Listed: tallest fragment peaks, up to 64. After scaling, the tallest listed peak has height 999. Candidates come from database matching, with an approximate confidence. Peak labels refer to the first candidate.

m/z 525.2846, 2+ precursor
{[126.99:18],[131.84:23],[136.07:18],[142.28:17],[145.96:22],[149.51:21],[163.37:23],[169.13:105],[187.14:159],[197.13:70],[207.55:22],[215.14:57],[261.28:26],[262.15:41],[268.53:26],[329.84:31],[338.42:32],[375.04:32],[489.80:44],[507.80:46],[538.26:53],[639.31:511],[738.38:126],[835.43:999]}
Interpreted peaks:
262.15 y2 +SR
538.26 y4 +FE
639.31 y5 +T
738.38 y6 +V
835.43 y7 +P
215.14 b2 +TI
197.13 b2-H2O
187.14 a2
Candidate peptides:
  TIPVTFESR (confidence 99%)
Mods: none | Chemical formula: C47H76N12O15 | Calculated monoisotopic mass: 1048.5553 Da | Precursor mass error: -0.6 ppm | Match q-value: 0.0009 | Source protein: Heat shock protein beta-1 (HSPB1, P04792) | Protein positions: 180-188 | Measured neutral mass: 1048.555 Da | Termini: one end was not made by the enzyme

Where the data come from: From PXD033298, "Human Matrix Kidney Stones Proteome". Species sampled: Homo sapiens. Digestion: trypsin. Run on Orbitrap Fusion.